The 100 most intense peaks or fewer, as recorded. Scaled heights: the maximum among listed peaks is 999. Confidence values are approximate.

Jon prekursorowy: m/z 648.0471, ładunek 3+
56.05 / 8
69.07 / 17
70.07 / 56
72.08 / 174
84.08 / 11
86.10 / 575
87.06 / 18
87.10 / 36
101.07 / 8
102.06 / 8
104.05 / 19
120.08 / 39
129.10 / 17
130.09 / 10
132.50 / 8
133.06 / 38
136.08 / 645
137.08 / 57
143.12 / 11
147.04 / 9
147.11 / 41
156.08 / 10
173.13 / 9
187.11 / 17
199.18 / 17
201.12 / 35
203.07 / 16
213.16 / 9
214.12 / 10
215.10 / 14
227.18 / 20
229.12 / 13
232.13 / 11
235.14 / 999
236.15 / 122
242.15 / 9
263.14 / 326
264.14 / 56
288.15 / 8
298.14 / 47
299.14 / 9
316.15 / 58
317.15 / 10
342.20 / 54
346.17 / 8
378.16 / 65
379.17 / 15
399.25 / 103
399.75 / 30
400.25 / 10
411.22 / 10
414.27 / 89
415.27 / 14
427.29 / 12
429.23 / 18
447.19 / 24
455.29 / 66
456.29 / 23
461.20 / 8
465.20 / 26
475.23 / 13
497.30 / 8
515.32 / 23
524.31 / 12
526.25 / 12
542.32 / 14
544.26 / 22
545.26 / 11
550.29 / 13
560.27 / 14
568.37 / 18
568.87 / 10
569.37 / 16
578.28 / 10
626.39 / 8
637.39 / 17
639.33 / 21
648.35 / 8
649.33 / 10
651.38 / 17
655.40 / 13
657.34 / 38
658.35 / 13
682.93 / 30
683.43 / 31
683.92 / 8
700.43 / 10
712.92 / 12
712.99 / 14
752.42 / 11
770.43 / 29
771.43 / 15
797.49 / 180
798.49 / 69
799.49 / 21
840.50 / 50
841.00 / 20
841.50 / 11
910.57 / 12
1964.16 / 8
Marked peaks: a2 = 235.14, imm(Y) = 136.08, imm(L/I) = 86.10, b2 = 263.14, y8 = 797.49, imm(V) = 72.08, a2 13C = 236.15, y8 2+ = 399.25, y4 = 414.27, y8 13C = 798.49, int. IIDL = 455.29, b3 = 378.16, int. DSI = 316.15, imm(Y) 13C = 137.08, b2 13C = 264.14, imm(P) = 70.07, int. IID = 342.20, y16 2+ = 840.50, int. DSI-H2O = 298.14, y1 = 147.11, imm(L/I) 13C = 87.10, int. SI = 201.12, y13 2+ 13C = 683.43, y8 2+ 13C = 399.75, y13 2+ = 682.93, b4 = 465.20, b4-H2O = 447.19, y5 = 515.32, int. IIDL 13C = 456.29, y8 13C2 = 799.49, int. II = 227.18, y16 2+ 13C = 841.00, int. DSII = 429.23, int. VD-CO = 187.11, y1-H2O = 129.10, int. II-CO = 199.18, int. DS = 203.07, b3 13C = 379.17, y4 13C = 415.27, b5-H2O = 560.27, int. VD = 215.10, a5 = 550.29, int. ID = 229.12, y9 = 910.57, y16 2+ 13C2 = 841.50, imm(K-NH3) = 84.08, b5 = 578.28, int. DSI 13C = 317.15, y8 2+ 13C2 = 400.25, y7 = 700.43, y1-NH3 = 130.09, int. SI-CO = 173.13, int. DSI-H2O 13C = 299.14, y12 2+ = 626.39, y5-H2O = 497.30
Best candidate: YVDSIIDLLIPGKTPGIK
Match confidence: 0.99
Formula: C91H152N20O26
Backbone bonds with an ion: 11 of 17
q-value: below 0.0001
Taxon: Cryptococcus neoformans
Measured neutral mass: 1941.119 Da
Stretches of unproven order: Y1-V2, D7-L9, G12-K13, P15-I17

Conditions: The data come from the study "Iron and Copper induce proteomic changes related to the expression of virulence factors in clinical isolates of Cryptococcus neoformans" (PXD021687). Organism(s): Cryptococcus neoformans VNI. Experimental condition: strain: clinical isolate 2807 (VNI); material: cytoplasmic protein extract of yeast cells; medium: minimal medium. The enzyme used for digestion was trypsin. For these measurements the instrument was Q Exactive HF.